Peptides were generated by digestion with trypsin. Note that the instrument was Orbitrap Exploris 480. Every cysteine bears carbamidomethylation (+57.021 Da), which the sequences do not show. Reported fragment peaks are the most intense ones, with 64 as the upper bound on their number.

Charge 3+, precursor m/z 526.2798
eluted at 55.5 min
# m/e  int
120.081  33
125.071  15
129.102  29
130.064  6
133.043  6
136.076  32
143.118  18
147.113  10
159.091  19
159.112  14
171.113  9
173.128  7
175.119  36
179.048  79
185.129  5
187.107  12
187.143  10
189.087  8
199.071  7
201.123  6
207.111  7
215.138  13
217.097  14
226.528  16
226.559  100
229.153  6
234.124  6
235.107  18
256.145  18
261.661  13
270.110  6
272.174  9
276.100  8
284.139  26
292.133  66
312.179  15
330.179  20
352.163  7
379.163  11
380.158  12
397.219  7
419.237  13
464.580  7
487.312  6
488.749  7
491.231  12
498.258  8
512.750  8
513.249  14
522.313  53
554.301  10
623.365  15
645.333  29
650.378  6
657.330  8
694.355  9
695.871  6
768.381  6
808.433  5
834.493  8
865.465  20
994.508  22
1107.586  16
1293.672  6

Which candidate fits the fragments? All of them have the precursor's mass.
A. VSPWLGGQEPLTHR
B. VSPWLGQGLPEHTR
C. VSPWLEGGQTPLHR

Answer: C (VSPWLEGGQTPLHR). Matched fragment ions of the b and y series: 9 for A, 7 for B and 13 for C.

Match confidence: high
Peak labels: W immonium at 159.091; a2 at 159.112; y1 at 175.119; b2 at 187.107; y4^2 at 261.661; y2 at 312.179; y9-H2O^2 at 488.749; y4 at 522.313; y10^2 at 554.301; y5 at 623.365; b6-H2O at 694.355; y12^2 at 695.871; y7 at 808.433; y8 at 865.465; y9 at 994.508; y10 at 1107.586; y11 at 1293.672